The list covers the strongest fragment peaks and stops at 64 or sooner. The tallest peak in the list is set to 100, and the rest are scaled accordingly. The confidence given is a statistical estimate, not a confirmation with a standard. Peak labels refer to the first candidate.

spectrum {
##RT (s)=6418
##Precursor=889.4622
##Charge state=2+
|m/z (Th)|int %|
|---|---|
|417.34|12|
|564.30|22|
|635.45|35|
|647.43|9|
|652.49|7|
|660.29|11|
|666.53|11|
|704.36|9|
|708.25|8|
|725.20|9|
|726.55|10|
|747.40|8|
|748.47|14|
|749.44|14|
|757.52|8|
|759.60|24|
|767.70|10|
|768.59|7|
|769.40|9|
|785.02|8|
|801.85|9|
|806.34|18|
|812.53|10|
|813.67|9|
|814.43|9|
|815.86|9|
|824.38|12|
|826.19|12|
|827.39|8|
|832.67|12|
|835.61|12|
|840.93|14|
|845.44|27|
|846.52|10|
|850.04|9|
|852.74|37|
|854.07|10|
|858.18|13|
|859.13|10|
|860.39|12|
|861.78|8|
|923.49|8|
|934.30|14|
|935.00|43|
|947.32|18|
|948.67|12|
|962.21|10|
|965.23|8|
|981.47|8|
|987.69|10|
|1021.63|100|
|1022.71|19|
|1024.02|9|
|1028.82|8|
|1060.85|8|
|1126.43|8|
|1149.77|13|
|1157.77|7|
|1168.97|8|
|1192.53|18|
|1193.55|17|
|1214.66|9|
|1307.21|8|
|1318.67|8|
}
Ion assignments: 417.34 [y(4)] | 564.30 [y(5)] | 635.45 [y(6)] | 748.47 [y(7)] | 935.00 [y(8)] | 1021.63 [y(9)] | 1192.53 [y(10)] | 757.52 [b(6)] | 1214.66 [b(10)] | 1126.43 [b(9)-NH3] | 1022.71 [y(9) M+1] | 1193.55 [y(10) M+1]
Ranking:
1. LDDEIK[Carbamyl]SWLAFAAQK 90%
Formula: C81H124N20O25
Matched intensity: 35%
Measured neutral mass: 1776.910 Da

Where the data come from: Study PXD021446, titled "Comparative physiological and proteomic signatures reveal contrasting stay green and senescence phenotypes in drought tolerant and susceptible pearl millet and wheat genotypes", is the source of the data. Organisms in this study: Triticum aestivum and [Pennisetum] glaucum subsp. monodii. The sample: extract: total protein, SDS-PAGE pre-fractionated, in-gel tryptic digest. For digestion, trypsin was used. Fragmentation: CID; instrument: LTQ Orbitrap Elite. Low-resolution MS/MS; allow 0.5 m/z on fragment masses.